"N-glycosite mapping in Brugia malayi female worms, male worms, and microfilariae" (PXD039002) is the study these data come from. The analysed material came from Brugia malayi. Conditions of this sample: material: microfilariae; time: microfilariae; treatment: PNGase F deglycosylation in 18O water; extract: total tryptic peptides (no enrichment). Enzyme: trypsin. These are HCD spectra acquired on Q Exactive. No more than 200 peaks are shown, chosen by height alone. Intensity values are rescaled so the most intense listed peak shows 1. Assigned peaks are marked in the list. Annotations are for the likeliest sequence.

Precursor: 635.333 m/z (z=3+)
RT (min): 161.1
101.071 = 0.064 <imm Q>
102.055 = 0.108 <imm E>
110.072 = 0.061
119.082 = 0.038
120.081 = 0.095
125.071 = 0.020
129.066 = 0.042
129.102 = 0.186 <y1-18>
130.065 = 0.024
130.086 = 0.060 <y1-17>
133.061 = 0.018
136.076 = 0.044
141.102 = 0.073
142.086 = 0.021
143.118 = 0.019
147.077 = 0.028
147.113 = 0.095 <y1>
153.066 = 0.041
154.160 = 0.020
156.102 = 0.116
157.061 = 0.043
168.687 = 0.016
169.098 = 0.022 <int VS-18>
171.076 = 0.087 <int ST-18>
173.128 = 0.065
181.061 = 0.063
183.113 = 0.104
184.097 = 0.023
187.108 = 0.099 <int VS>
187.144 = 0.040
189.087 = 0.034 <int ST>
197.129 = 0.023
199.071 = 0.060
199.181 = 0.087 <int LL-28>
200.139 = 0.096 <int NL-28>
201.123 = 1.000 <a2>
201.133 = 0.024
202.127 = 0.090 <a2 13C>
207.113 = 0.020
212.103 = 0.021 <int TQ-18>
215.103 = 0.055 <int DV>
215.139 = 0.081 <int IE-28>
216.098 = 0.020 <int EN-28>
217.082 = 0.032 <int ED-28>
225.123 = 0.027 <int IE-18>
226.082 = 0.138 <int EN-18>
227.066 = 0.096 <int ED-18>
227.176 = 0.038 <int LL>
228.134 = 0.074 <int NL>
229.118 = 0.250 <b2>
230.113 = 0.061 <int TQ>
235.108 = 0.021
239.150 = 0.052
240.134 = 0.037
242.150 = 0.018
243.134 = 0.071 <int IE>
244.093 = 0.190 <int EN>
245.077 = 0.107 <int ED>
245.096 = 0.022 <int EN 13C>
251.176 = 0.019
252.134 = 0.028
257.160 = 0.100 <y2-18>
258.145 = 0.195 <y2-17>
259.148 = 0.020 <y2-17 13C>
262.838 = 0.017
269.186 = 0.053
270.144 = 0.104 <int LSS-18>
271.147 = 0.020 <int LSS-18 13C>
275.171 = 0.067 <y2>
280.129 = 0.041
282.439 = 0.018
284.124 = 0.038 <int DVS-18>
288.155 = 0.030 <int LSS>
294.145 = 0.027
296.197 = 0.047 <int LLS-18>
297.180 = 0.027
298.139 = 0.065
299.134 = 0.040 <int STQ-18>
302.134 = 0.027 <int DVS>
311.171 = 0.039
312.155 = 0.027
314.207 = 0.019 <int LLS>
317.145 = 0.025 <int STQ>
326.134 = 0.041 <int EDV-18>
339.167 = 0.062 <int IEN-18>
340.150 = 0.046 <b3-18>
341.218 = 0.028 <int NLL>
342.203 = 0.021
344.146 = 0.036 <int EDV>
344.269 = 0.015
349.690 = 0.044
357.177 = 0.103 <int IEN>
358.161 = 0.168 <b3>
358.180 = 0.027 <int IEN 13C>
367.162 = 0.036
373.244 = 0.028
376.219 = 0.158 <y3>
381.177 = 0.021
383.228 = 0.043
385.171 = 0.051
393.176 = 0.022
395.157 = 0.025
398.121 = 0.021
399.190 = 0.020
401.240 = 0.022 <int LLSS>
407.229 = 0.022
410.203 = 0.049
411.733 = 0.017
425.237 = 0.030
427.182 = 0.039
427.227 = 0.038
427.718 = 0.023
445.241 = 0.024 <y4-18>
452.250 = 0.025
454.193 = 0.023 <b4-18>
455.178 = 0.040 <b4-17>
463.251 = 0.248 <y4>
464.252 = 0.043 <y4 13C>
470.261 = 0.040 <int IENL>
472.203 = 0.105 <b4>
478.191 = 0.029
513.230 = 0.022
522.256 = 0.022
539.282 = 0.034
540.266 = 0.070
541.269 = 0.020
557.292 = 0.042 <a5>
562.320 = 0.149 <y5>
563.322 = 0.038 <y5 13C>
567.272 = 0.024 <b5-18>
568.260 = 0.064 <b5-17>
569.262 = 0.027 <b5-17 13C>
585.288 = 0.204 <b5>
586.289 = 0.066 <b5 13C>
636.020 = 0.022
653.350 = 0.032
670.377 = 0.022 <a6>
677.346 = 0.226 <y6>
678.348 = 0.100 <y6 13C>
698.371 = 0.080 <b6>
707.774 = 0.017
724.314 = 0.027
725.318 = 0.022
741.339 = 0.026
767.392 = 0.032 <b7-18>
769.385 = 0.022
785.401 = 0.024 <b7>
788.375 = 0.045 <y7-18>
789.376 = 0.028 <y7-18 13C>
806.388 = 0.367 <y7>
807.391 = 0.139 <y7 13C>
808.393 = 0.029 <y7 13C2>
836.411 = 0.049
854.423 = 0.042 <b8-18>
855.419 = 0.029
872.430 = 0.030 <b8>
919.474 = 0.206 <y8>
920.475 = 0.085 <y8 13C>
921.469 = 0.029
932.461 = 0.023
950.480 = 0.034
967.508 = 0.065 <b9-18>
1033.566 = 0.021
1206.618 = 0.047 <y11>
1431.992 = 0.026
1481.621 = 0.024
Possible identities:
1. DIENLLSSLIEDVSTQK (confidence 99%)
PTMs: none; Calculated mass: 1902.9786 Da; Matched intensity: 73%; Bonds covered: 15 of 16; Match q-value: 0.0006